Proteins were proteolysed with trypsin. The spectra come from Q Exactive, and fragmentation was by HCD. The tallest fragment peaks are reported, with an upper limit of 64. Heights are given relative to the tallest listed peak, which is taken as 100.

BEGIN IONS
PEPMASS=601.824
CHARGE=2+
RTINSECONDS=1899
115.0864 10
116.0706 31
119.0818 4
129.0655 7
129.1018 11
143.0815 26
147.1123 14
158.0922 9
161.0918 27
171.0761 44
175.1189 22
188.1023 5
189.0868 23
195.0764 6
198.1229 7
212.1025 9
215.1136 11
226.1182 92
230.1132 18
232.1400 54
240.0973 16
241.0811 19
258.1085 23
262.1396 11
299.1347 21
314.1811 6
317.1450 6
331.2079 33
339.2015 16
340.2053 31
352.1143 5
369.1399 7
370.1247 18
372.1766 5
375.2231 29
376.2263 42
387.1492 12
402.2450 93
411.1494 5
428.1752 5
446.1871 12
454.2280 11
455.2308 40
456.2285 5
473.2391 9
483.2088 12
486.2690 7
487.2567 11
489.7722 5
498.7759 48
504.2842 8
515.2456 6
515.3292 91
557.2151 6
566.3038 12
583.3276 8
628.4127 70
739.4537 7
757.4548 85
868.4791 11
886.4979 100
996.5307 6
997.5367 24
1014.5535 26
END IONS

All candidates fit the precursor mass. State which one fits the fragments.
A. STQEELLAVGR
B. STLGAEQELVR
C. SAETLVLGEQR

Selected: A, STQEELLAVGR.

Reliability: 99%
Fragment annotation: y8 (886.4979), y4 (402.2450), y5 (515.3292), y7 (757.4548), y6 (628.4127), y2 (232.1400), y9-H2O++ (498.7759), b2-H2O (171.0761), y3 (331.2079), a2 (161.0918), y9 (1014.5535), y9-NH3 (997.5367), b2 (189.0868), internal QE (258.1085), y1 (175.1189), b3-H2O (299.1347), internal TQ (230.1132), internal QE-H2O (240.0973), internal QEE (387.1492), b4 (446.1871), y2-NH3 (215.1136), y8-H2O (868.4791), internal TQ-H2O (212.1025), y1-NH3 (158.0922), internal QEE-H2O (369.1399), b3 (317.1450), y3-NH3 (314.1811), b5-H2O (557.2151), internal EEL (372.1766), b4-H2O (428.1752)